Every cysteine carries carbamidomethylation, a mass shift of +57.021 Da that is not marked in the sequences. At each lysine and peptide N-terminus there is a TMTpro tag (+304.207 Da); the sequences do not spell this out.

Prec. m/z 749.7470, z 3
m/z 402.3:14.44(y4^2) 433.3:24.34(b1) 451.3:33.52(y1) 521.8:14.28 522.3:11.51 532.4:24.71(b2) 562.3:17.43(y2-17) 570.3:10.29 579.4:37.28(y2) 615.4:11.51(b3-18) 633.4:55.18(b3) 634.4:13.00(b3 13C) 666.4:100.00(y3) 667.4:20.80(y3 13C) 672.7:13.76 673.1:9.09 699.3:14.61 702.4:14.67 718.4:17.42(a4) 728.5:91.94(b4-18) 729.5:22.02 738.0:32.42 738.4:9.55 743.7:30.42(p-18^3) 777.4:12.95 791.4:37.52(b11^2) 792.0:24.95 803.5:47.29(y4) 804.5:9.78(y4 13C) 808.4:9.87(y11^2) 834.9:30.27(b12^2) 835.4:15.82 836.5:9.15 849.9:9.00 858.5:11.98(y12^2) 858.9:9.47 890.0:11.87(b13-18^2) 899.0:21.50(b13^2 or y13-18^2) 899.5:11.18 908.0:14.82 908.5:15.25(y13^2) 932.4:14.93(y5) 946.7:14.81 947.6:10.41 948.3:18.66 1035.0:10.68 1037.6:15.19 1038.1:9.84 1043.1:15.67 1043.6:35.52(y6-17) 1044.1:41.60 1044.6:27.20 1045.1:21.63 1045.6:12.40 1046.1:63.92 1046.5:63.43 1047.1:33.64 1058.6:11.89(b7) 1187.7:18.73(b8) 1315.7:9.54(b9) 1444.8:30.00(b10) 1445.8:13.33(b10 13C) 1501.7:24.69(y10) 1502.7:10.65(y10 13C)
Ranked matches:
1. QVTIPSQEQEHSQK, probability 0.99
Mods: only the fixed ones
Calculated monoisotopic mass: 2246.2152 Da
Precursor mass error: +1.8 ppm
Share of listed intensity explained: 58%
Cleavages seen: 11 of 13
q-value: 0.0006
Observed mass: 2246.219 Da

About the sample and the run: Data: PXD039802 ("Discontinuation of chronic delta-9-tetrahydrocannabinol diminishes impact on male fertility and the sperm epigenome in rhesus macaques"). Sample origin: Macaca mulatta. Conditions of this sample: run type: fraction series; material: seminal fluid; mixed conditions: pre-THC, moderate THC, heavy THC and post-discontinuation samples plus pooled reference. The protease used was trypsin. The mass spectrometer used for acquisition was Orbitrap Fusion. Fragment tolerance: 0.5 m/z.